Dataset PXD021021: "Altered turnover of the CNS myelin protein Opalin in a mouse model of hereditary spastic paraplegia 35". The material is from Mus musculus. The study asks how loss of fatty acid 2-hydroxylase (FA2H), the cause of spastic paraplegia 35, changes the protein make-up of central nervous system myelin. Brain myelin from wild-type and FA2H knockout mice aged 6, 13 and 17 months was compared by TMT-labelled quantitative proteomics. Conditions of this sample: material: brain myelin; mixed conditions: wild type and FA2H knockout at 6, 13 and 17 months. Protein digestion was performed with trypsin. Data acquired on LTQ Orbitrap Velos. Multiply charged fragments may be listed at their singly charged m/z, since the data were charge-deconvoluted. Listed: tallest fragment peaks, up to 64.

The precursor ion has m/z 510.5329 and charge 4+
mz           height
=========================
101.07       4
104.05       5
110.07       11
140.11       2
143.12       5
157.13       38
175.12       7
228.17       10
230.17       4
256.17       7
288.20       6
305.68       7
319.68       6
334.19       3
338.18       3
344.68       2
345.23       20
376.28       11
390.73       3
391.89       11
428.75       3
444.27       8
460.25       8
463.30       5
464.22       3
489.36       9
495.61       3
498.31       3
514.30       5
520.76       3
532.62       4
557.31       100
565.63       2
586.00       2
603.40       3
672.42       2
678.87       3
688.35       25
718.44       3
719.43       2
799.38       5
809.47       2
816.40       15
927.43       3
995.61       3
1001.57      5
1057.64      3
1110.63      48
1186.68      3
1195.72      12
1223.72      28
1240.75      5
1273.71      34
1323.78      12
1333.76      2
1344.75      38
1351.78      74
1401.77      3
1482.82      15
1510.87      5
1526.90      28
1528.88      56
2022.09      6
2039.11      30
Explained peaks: 175.12 -> y1 | 288.20 -> y2 | 345.23 -> y3 | 460.25 -> y4 | 557.31 -> y5 | 688.35 -> y6 | 344.68 -> y6++ | 816.40 -> y7 | 1401.77 -> y10 | 532.62 -> y12+++ | 444.27 -> b2 | 319.68 -> b4++ | 995.61 -> b5 | 498.31 -> b5++ | 1110.63 -> b6 | 1223.72 -> b7 | 1351.78 -> b8 | 1482.82 -> b9 | 565.63 -> b11+++ | 799.38 -> y7-NH3 | 1333.76 -> b8-H2O | 1195.72 -> a7 | 1323.78 -> a8 | 2039.11 -> prec | 101.07 -> Imm-Q | 104.05 -> Imm-M | 110.07 -> Imm-H | 230.17 -> intact tag
Proposed peptide: [TMT6plex]-VDGHK[TMT6plex]DIQMPDGIR
Probability: 0.99
Molecular formula: C82[13C]8H149N23[15N]2O26S; Precursor mass error: -0.5 ppm; Bonds covered: 11 of 13; Source protein: Cytoplasmic dynein 1 heavy chain 1 (Dync1h1, Q9JHU4); Taxon: Mus musculus; Stretches of unproven order: V1-D2, G3-H4